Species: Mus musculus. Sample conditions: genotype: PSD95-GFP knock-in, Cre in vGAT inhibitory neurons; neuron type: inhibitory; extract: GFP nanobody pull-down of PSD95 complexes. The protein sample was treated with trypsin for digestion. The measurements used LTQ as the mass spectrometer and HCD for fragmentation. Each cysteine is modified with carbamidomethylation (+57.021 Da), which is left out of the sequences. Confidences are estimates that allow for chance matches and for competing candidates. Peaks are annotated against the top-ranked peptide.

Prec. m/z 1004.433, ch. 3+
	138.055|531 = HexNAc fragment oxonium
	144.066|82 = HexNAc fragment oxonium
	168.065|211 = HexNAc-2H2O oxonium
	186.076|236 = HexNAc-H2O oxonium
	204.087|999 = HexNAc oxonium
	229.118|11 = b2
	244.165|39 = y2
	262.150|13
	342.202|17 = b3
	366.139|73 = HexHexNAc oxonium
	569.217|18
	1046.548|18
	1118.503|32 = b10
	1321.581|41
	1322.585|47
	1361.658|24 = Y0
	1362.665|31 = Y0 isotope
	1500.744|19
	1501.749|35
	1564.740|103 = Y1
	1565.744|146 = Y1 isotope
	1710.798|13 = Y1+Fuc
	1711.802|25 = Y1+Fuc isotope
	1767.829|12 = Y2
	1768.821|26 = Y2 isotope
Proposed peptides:
  VELVAM(+15.99)N(+1647.61)ETDPK selected as M+2 (prob. 90%)
Calculated monoisotopic mass: 3008.2677 Da | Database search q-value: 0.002 | From protein: Glutamate receptor ionotropic, NMDA 2B (Grin2b, Q01097) | Taxon: Mus musculus | Neutral mass: 3010.277 Da (M+2 peak) | Stretches of unproven order: V1-E2, V4-D10, P11-K12